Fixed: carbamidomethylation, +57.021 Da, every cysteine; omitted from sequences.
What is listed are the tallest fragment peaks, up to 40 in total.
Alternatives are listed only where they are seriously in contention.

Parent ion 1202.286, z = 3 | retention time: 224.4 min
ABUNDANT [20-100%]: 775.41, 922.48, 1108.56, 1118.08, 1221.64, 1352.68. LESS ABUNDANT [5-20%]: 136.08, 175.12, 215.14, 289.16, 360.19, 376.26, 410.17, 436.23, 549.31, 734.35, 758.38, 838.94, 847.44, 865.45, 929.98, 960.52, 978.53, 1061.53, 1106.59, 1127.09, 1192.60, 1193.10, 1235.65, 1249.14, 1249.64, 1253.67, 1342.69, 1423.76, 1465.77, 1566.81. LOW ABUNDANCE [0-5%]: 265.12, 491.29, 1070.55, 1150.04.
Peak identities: 175.12 y1 +R; 289.16 y2 +N; 436.23 y3 +F; 549.31 y4 +L; 775.41 y6 +PE; 922.48 y7 +F; 1108.56 y8 +W; 1221.64 y9 +I; 1352.68 y10 +M; 1465.77 y11 +L; 1566.81 y12 +T; 265.12 b2 +YT; 491.29 b4 +IL; 865.45 b7 +TCL; 978.53 b8 +I; 1106.59 b9 +Q; 1253.67 b10 +F; 1423.76 b12 +GL; 758.38 y6-17; 360.19 b3-18; 734.35 b6-18; 847.44 b7-18; 960.52 b8-18; 1235.65 b10-18; 215.14 internal TI; 136.08 imm. Y
Sequences that fit:
1. YTILTCLIQFGLTTSYYTLMIWFPELFNR: firm
Modified residues: only the fixed ones | Explained intensity: 80% | Bond coverage: 18 of 28 | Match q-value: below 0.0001 | Neutral mass: 3603.836 Da | Order not shown by the fragments: Y1-T2, T5-L7, G11-L12, T13-Y17, P24-E25

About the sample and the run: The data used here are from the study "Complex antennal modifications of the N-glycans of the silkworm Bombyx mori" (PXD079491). The sample was prepared from Bombyx mori. Enzyme: trypsin. For these measurements the instrument was Q Exactive HF and fragmentation was done by HCD.